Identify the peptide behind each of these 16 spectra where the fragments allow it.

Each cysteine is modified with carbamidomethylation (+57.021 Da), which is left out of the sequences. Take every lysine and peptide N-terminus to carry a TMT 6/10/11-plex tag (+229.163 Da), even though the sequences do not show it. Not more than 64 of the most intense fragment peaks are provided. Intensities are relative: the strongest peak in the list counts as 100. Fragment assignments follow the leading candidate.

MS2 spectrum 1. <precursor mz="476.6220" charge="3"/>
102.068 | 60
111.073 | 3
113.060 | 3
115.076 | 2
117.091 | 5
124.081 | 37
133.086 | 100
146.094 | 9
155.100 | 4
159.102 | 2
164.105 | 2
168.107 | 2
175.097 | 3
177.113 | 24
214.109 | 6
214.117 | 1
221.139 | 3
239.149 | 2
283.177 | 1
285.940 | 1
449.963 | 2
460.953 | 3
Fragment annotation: none made
Best hit: no reliable match
Measured neutral mass: 1426.844 Da

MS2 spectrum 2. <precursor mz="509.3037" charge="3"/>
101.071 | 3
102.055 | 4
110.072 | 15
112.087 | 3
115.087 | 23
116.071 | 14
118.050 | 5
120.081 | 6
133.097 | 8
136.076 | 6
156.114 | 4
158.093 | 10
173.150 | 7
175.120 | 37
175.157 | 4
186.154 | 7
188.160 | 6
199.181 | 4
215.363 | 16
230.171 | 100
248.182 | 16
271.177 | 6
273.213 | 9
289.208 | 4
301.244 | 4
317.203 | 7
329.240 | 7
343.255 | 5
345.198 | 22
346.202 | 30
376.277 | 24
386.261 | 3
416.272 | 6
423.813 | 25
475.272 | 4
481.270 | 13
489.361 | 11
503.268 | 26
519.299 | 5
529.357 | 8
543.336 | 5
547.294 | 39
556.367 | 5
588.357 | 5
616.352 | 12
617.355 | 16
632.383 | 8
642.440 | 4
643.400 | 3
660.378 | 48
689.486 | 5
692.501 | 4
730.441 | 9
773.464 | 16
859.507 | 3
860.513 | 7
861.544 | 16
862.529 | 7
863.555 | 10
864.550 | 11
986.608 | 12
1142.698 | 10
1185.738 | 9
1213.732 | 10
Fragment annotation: none made
Best hit: no reliable match
Measured neutral mass: 1524.889 Da

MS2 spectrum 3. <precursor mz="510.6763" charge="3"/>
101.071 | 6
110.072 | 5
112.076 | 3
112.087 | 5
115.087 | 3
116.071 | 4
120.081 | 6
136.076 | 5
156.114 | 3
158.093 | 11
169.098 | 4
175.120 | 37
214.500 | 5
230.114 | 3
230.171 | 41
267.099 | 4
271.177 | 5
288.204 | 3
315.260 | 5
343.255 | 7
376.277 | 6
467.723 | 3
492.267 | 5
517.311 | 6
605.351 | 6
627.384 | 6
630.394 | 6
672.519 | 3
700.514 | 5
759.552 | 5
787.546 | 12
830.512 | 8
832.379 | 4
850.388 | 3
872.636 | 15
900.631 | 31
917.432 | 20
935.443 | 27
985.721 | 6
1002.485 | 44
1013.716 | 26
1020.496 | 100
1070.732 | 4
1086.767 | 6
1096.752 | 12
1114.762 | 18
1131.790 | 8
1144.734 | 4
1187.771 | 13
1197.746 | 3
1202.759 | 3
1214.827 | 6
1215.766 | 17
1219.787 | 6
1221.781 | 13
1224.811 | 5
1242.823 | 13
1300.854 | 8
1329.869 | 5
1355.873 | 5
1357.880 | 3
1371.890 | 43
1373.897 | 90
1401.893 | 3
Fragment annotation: 175.120 (y1 +R), 288.204 (y2 +L), 517.311 (y4 +TQ), 630.394 (y5 +L), 830.512 (y7 +SL), 1187.771 (y8 +K), 343.255 (b1 +L), 700.514 (b2 +K), 787.546 (b3 +S), 900.631 (b4 +L), 1013.716 (b5 +L), 1114.762 (b6 +T), 1242.823 (b7 +Q), 158.093 (y1-NH3), 271.177 (y2-NH3), 1096.752 (b6-H2O), 1224.811 (b7-H2O), 315.260 (a1), 672.519 (a2), 759.552 (a3), 872.636 (a4), 985.721 (a5), 1086.767 (a6), 1214.827 (a7), 101.071 (imm(Q)), 112.087 (imm(R-NH3)), 230.171 (intact tag)
Best hit: LKSLLTQLR (prob. 98%)
PTMs: only the fixed ones
Precursor error: +0.0 ppm
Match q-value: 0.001
Measured neutral mass: 1529.007 Da

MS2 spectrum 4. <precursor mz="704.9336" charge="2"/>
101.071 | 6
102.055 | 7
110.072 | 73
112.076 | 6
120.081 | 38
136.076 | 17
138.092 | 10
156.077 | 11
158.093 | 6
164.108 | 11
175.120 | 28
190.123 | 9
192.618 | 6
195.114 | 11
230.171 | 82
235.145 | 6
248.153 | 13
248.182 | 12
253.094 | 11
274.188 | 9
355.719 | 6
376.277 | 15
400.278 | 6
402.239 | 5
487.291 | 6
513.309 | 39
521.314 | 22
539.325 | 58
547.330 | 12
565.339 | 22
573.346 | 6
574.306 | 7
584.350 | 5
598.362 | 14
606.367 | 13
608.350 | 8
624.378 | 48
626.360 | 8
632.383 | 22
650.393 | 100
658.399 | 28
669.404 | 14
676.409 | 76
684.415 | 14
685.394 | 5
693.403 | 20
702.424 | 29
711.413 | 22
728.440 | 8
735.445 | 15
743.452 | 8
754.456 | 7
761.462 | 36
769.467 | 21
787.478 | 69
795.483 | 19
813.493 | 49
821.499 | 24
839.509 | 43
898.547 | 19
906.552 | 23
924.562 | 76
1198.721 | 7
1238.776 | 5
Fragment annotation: none made
Best hit: no confident match
Measured neutral mass: 1407.853 Da

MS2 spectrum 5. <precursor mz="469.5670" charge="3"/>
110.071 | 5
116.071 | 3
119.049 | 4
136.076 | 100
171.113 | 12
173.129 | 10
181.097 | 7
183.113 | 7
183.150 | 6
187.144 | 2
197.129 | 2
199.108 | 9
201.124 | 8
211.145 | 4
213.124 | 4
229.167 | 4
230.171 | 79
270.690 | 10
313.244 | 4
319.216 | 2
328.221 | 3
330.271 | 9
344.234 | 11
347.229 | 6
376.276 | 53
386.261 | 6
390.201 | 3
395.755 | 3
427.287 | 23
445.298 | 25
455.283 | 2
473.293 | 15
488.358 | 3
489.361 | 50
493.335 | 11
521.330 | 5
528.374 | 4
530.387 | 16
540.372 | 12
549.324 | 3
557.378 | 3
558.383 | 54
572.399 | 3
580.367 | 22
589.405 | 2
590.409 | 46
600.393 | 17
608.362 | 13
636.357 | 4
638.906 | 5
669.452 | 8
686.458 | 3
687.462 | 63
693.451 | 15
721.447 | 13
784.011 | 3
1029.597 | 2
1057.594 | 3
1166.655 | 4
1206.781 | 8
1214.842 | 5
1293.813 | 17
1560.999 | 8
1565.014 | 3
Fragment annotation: none made
Best hit: not identified
Measured neutral mass: 1405.679 Da

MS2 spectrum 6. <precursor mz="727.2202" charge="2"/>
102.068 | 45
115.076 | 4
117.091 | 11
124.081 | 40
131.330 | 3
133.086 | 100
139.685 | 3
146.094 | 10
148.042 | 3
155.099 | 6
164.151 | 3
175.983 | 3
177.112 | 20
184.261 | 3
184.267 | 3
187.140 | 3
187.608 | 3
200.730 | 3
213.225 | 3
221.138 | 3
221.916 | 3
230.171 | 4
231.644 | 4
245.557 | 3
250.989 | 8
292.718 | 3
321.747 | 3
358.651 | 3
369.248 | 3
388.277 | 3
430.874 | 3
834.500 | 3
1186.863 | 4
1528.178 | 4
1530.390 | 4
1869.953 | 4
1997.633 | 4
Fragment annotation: none made
Best hit: none found
Measured neutral mass: 1452.426 Da

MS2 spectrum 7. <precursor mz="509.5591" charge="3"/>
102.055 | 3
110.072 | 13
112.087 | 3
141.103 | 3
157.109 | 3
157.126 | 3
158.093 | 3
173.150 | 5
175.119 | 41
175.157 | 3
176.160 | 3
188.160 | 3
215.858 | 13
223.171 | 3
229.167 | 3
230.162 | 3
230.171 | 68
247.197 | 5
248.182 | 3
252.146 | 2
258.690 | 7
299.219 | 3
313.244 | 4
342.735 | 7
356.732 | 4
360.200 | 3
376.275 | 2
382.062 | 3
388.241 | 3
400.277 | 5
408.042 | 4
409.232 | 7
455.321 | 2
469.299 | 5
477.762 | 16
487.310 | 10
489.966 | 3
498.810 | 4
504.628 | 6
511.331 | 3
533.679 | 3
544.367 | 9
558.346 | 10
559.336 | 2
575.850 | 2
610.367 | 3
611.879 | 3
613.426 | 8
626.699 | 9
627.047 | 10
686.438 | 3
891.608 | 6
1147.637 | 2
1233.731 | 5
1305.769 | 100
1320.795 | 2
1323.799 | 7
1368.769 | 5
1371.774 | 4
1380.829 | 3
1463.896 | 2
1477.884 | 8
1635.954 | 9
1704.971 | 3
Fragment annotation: none made
Best hit: no confident match
Measured neutral mass: 1525.655 Da

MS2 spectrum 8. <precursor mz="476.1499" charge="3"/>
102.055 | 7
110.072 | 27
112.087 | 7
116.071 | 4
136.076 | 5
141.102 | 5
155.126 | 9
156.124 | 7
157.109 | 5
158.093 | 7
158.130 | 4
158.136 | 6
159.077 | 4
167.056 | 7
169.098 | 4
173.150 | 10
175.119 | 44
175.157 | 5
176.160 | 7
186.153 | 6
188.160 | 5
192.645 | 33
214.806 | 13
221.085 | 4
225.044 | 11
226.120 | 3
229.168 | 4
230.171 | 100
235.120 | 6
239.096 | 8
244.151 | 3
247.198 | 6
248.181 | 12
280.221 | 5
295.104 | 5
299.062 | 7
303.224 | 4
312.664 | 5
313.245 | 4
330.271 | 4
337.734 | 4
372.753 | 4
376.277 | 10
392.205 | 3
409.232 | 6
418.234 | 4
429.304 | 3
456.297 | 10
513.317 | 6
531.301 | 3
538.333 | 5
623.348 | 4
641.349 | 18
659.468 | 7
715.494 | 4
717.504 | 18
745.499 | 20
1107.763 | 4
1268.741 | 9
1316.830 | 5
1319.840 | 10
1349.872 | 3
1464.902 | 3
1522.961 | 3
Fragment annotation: none made
Best hit: unidentified
Measured neutral mass: 1425.428 Da

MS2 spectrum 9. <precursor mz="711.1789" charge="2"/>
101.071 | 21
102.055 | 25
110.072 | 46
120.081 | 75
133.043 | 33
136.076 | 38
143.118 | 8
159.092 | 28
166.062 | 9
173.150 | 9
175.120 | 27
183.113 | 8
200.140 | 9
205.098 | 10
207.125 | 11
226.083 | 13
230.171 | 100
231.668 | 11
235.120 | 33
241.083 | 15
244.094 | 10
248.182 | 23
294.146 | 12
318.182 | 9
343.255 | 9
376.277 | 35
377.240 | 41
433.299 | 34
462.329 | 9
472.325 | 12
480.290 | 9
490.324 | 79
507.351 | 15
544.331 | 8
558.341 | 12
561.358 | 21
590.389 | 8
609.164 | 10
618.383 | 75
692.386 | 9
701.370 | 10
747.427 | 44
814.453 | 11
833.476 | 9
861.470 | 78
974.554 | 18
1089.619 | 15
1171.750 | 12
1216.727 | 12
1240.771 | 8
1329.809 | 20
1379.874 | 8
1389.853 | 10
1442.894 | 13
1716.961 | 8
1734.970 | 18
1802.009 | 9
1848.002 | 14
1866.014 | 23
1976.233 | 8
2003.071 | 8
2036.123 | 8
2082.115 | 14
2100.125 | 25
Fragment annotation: none made
Best hit: no peptide assigned
Measured neutral mass: 1420.343 Da

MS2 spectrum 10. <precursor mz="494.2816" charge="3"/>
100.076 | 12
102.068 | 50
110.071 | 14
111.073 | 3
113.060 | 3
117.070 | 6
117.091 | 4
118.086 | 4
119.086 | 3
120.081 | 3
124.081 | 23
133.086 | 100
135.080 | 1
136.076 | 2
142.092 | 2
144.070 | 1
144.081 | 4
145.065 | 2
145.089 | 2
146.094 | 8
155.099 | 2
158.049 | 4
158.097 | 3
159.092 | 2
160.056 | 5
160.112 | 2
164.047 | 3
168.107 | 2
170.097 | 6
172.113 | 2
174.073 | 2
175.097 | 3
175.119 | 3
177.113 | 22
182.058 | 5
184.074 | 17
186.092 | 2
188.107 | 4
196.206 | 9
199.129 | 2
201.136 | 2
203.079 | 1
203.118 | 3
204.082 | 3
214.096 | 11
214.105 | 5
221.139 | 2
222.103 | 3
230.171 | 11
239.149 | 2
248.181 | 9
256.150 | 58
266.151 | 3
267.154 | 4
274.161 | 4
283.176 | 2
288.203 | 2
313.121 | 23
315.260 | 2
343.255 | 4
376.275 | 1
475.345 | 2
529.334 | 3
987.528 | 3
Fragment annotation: none made
Best hit: unassigned
Measured neutral mass: 1479.823 Da

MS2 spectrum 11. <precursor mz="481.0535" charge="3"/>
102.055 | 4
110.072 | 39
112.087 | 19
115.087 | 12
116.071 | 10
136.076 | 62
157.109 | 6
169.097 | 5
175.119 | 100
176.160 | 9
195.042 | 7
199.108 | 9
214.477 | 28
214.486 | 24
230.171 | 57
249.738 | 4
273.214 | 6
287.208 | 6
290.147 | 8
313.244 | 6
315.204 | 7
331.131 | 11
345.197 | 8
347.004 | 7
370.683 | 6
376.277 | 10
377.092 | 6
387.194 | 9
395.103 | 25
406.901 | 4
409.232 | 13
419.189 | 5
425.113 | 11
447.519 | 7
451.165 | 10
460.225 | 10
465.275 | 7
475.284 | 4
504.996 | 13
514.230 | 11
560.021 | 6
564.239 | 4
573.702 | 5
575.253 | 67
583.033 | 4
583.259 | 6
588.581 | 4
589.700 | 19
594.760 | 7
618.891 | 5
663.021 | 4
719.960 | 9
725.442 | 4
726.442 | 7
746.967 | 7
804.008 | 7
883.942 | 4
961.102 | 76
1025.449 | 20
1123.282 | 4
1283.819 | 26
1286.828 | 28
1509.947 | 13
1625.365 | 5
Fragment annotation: none made
Best hit: none found
Measured neutral mass: 1440.139 Da

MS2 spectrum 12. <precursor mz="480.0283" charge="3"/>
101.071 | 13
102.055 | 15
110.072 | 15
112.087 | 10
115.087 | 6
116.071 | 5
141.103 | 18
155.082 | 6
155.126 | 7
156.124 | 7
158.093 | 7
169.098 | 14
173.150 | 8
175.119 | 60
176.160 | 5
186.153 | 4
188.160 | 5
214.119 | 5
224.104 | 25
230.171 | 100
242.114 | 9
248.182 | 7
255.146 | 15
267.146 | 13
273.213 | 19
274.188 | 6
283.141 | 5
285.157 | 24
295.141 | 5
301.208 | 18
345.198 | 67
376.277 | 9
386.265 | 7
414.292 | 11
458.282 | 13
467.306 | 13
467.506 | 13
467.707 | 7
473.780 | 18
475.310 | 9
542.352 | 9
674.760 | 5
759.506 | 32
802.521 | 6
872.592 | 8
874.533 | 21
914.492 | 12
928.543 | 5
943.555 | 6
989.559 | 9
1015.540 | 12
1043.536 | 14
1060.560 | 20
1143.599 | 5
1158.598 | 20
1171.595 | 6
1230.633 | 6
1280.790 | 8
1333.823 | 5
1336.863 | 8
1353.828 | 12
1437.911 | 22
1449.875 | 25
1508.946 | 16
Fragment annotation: none made
Best hit: unidentified
Measured neutral mass: 1437.063 Da

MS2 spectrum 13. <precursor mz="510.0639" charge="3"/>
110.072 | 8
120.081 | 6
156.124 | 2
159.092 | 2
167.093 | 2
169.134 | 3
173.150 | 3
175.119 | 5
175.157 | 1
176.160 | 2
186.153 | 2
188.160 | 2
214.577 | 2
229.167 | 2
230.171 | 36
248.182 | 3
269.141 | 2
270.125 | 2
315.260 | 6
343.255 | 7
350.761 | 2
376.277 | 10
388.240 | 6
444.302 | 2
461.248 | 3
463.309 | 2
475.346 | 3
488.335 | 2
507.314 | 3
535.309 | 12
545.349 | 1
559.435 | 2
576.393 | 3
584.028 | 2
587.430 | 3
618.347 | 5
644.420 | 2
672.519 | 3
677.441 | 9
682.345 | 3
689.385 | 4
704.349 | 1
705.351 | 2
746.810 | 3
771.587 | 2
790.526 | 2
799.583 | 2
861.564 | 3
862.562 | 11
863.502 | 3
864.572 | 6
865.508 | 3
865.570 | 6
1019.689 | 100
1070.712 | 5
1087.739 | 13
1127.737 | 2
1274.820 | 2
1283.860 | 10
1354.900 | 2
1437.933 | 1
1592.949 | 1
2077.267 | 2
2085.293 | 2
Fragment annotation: none made
Best hit: no peptide assigned
Measured neutral mass: 1527.170 Da

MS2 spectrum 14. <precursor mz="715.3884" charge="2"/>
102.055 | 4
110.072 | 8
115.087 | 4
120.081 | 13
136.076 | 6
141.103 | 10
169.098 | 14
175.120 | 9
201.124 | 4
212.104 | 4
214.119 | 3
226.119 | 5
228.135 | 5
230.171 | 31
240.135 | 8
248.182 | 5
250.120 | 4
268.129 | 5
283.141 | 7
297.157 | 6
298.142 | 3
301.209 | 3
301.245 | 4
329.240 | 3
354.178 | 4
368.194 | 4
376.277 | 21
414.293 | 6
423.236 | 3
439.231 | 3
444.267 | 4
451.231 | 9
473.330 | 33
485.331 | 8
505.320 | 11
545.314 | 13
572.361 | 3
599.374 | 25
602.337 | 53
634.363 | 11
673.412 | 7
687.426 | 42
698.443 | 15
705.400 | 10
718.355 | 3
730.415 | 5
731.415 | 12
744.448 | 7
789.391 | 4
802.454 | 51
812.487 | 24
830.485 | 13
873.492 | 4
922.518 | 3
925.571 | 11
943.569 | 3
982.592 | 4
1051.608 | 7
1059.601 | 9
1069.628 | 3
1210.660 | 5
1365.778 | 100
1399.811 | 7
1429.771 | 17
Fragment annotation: none made
Best hit: no peptide assigned
Measured neutral mass: 1428.762 Da

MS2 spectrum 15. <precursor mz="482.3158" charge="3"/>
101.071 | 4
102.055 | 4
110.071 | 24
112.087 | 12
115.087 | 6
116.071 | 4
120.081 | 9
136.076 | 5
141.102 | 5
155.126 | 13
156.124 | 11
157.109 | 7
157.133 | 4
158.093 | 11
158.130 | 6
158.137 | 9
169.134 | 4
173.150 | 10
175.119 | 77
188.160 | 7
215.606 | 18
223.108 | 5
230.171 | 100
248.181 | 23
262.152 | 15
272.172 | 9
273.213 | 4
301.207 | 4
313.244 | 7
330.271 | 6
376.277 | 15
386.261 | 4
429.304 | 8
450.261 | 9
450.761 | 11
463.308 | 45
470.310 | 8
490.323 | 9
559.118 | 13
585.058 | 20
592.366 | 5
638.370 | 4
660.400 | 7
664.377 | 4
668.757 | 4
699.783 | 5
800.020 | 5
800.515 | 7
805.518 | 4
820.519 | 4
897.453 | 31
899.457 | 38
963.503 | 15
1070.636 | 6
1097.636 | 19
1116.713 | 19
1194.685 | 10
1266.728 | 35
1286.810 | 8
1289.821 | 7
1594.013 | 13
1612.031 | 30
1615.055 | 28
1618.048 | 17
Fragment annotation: none made
Best hit: unknown
Measured neutral mass: 1443.926 Da

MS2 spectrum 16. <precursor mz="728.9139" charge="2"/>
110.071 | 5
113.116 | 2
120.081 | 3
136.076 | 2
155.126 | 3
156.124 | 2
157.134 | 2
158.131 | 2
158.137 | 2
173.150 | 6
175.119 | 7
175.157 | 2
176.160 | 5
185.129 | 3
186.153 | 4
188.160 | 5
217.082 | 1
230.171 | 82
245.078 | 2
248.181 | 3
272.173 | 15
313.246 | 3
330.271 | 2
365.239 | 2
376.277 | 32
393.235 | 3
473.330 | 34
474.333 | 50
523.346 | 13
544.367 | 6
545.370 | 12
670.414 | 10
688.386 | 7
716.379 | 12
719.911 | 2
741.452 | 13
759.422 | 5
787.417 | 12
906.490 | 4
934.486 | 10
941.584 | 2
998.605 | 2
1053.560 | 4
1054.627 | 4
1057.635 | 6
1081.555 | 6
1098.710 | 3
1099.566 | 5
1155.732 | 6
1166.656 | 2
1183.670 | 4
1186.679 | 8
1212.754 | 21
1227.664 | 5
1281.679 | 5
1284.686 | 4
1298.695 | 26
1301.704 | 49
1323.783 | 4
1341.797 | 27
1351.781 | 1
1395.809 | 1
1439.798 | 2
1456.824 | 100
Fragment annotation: none made
Best hit: unidentified
Measured neutral mass: 1455.813 Da

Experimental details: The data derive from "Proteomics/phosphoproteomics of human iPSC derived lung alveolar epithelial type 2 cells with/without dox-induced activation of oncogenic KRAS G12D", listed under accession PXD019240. The sample was sourced from Homo sapiens. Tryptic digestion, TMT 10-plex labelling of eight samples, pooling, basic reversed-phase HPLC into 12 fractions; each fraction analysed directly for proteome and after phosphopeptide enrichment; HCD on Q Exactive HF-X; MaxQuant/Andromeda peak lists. The digesting enzyme was trypsin. Instrument of acquisition: Q Exactive HF-X. Fragments with a clear isotope pattern were recalculated as singly charged ions.